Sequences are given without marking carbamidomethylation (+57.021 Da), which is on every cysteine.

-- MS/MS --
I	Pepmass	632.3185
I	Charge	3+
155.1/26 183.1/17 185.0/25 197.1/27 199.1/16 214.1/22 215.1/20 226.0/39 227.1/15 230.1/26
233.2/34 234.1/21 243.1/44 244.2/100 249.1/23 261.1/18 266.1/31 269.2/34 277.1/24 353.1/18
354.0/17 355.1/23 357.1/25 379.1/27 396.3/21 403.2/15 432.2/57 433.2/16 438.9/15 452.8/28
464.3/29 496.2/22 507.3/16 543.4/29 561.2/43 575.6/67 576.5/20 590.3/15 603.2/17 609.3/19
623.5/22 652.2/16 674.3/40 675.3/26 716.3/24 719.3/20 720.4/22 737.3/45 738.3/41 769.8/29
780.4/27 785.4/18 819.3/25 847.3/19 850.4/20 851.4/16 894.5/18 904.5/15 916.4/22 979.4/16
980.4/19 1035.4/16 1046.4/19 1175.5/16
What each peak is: 155.1: y1 +K[Label:13C(6)15N(2)] | 269.2: y2 +N | 432.2: y3 +Y | 561.2: y4 +E | 674.3: y5 +L | 916.4: y7 +NQ | 379.1: b3 +LQH | 507.3: b4 +Q | 737.3: b6 +TE | 850.4: b7 +L | 979.4: b8 +E | 785.4: y6-NH3 | 590.3: b5-H2O | 719.3: b6-H2O | 214.1: a2 | 433.2: y3 M+1
Possible sequences:
  LQHQTELENQLEYNK[Label:13C(6)15N(2)]	0.99
Mods: a heavy SILAC label on K15
Chemical formula: C75[13C]6H127N21[15N]2O29
Error: +1.3 ppm
Backbone bonds with an ion: 10 of 14
Protein match: Serine/threonine-protein kinase TAO3 (TAOK3, Q9H2K8)
Species: Homo sapiens
Neutral mass: 1893.934 Da
Stretches of unproven order: L1-H3, T5-E6, N9-Q10

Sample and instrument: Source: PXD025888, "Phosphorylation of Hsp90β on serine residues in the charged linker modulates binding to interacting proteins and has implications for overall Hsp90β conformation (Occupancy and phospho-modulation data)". Sample organism: Homo sapiens. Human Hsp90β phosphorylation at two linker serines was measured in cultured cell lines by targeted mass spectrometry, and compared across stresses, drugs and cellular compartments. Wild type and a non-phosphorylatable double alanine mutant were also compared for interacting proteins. Instrument | Orbitrap Fusion. The fragment scans are low resolution (about ±0.5 m/z).